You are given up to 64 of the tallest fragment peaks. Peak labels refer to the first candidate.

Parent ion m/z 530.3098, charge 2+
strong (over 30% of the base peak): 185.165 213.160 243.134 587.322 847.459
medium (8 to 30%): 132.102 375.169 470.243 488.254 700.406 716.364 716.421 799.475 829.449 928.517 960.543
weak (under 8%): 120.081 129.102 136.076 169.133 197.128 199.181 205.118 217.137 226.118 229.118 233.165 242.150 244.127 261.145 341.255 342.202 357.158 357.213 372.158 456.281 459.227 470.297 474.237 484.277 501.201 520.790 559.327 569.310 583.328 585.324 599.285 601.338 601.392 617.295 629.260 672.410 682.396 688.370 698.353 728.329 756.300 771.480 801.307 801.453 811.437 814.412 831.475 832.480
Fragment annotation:
mz,ion
132.10,y1 +L
261.15,y2 +E
601.39,y5 +KLV
716.42,y6 +D
847.46,y7 +M
960.54,y8 +L
213.16,b2 +VL
459.23,b4 +MD
587.32,b5 +K
700.41,b6 +L
799.48,b7 +V
928.52,b8 +E
243.13,y2-H2O
342.20,y3-H2O
829.45,y7-H2O
569.31,b5-H2O
682.40,b6-H2O
185.17,a2
559.33,a5
672.41,a6
771.48,a7
229.12,VE internal
244.13,DK internal
341.26,KLV internal
357.21,DKL internal
375.17,MDK internal
456.28,DKLV internal
470.30,KLVE internal
488.25,LMDK internal
Match: VLMDKLVEL (very high, 99%)
Molecular formula: C48H86N10O14S; Calculated monoisotopic mass: 1058.6046 Da; Precursor error: +0.5 ppm; Intensity explained: 77%; Bond coverage: 8 of 8; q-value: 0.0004; Source protein: Apolipoprotein B-100 (APOB, P04114); Residues: 2356-2364; Stretches of unproven order: none

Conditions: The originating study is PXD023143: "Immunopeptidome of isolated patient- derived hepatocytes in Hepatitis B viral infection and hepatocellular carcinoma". Organism of origin: Homo sapiens. Conditions of this sample: extract: HLA-I bound peptides (immunoprecipitation). The peptides were not produced by a protease digestion step. MS instrument: Orbitrap Fusion Lumos | fragmentation: HCD.